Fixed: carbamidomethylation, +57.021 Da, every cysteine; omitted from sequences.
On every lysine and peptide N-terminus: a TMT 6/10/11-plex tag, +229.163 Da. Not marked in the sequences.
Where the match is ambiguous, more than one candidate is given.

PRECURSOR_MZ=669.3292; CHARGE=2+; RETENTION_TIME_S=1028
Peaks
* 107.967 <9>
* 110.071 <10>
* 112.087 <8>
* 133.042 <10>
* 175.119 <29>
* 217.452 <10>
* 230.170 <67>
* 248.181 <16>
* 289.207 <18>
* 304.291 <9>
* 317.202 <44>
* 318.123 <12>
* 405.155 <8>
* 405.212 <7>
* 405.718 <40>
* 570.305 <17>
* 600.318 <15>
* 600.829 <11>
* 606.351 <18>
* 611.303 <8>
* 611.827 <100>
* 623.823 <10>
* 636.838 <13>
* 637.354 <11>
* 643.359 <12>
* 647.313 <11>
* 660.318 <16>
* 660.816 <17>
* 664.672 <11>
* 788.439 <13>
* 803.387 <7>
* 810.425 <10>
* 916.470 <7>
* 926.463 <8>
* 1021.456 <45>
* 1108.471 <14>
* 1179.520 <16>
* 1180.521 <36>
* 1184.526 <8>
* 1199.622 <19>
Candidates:
1. SPTQCLSCR (confidence 0.99)
PTMs: only the fixed ones; Theoretical neutral mass: 1336.6430 Da; Mass error: +0.6 ppm; Share of listed intensity explained: 40%; Bonds covered: 5 of 8; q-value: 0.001; Protein: Proprotein convertase subtilisin/kexin type 6 (Pcsk6, Q63415); Residues: 728-736; Taxon: Rattus norvegicus; Residues the ladder does not order: P2-Q4, S7-C8
Marked peaks: 175.119 is y1 | 1021.456 is y8 | 317.202 is b1 | 643.359 is b4 | 803.387 is b5 | 916.470 is b6 | 318.123 is y2-NH3 | 405.155 is y3-NH3 | 289.207 is a1 | 660.318 is p-H2O++ | 660.816 is p-NH3++ | 112.087 is immonium R-NH3 | 133.042 is immonium C(cam) | 230.170 is whole tag

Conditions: Organism: Rattus norvegicus. Sample details: material: adenohypophysis; multiplexed conditions: negative control and GnRH (gonadorelin) treated. Protease: trypsin. MS2 spectra: HCD, acquired on Q Exactive HF.